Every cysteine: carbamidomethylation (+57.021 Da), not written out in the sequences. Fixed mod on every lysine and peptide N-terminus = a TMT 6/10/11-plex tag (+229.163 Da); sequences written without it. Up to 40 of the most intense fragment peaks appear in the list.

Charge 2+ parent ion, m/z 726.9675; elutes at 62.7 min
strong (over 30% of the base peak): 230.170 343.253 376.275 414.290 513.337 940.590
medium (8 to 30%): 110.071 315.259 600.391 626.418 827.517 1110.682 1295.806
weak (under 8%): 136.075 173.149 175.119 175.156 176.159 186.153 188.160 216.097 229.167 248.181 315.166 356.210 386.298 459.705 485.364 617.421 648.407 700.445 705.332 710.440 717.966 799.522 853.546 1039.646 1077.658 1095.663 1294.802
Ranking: {"LAVSQVIHK": "99%"}
Calculated mass: 1451.9230 Da
Mass error: -1.7 ppm
Explained intensity: 76%
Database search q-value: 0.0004
Protein match: Endopin 2C (Q32T06)
Species: Bos taurus
Labelled peaks:
110.07 Imm-H
216.10 internal SQ
230.17 intact tag
315.17 internal VSQ
315.26 a1
343.25 b1
376.28 y1
386.30 a2
414.29 b2
485.36 a3
513.34 y2
600.39 b4
626.42 y3
710.44 b5-H2O
717.97 prec-H2O²⁺
799.52 a6
827.52 b6
853.55 y5
1039.65 y7
1077.66 b8
1110.68 y8

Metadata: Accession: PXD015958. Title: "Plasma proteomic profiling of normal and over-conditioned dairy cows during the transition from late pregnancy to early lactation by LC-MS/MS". Organism(s): Bos taurus. Protease used: trypsin. Tandem mass spectra were obtained on Q Exactive Plus.